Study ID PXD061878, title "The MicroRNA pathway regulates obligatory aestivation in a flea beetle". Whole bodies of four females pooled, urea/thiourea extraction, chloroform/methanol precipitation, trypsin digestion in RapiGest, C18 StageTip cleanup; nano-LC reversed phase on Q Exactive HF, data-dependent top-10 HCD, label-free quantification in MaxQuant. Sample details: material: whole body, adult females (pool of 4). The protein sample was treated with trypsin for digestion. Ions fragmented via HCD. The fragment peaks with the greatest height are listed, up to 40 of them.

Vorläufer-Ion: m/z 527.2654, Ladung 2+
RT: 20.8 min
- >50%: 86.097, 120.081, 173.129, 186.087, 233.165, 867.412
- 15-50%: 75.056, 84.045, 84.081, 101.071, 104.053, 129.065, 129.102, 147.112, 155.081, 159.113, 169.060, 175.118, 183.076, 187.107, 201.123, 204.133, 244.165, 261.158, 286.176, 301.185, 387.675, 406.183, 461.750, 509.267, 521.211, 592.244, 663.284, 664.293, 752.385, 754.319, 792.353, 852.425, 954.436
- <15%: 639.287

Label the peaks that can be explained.
y1	147.112
y2	204.133
y5	509.267
y8	752.385
y9	867.412
y10	954.436
b2	187.107
y1-18	129.102
a2	159.113
imm. K-17	84.081
imm. F	120.081

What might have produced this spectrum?
1. VSDSGVSFAGK - 99%